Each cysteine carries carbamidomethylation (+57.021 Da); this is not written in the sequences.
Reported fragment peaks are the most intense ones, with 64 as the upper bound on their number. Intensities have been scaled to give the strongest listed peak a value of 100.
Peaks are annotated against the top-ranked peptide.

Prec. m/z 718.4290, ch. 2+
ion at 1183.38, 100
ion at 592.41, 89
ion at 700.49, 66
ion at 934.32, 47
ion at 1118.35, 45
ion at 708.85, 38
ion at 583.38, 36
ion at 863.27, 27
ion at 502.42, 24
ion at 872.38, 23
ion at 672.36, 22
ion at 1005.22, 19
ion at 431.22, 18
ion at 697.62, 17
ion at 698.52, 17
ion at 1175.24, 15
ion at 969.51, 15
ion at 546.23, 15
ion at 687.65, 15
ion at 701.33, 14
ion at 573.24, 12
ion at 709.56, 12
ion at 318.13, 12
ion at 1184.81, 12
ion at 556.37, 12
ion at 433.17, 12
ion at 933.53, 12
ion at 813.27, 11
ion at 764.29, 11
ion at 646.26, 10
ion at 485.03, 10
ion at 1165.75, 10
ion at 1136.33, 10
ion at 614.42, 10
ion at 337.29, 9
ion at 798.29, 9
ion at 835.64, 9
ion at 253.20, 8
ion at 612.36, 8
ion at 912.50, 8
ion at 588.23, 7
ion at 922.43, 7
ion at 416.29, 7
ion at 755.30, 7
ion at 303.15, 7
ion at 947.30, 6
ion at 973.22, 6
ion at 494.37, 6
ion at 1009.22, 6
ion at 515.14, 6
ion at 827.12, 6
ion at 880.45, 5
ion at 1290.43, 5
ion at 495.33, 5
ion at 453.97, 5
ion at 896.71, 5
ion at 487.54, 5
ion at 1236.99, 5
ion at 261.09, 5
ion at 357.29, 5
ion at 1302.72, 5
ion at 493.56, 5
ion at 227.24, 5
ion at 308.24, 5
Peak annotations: y2 +NK at 261.09, y3 +G at 318.13, y4 +L at 431.22, y6 +AA at 573.24, y7 +V at 672.36, y9 +EA at 872.38, y12 +PTL at 1183.38, y12²⁺ at 592.41, b2 +(+26.02)-IL at 253.20, b7 at 764.29, b8 +V at 863.27, b9 +A at 934.32, b10 +A at 1005.22, b11 +L at 1118.35, y5-NH3 at 485.03, y12-H2O²⁺ at 583.38, b4-H2O at 433.17, b5-H2O at 546.23, prec-H2O²⁺ at 709.56
Proposed sequence: (+26.02)-ILPTLEAVAALGNK 90%
Modified residues: an acetaldehyde adduct on the N-terminus
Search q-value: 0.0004
Source protein: Interleukin enhancer-binding factor 2 (ILF2, Q12905)
Protein positions: 128-141
Taxon: Homo sapiens
Measured neutral mass: 1434.843 Da
Residues the ladder does not order: I1-L2, P3-L5, E6-A7, N13-K14

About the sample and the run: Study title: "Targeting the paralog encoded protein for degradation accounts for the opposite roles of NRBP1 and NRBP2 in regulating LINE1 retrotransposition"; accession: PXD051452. The sample under study is from Homo sapiens. The protease used was trypsin. The fragment scans are low resolution (about ±0.5 m/z).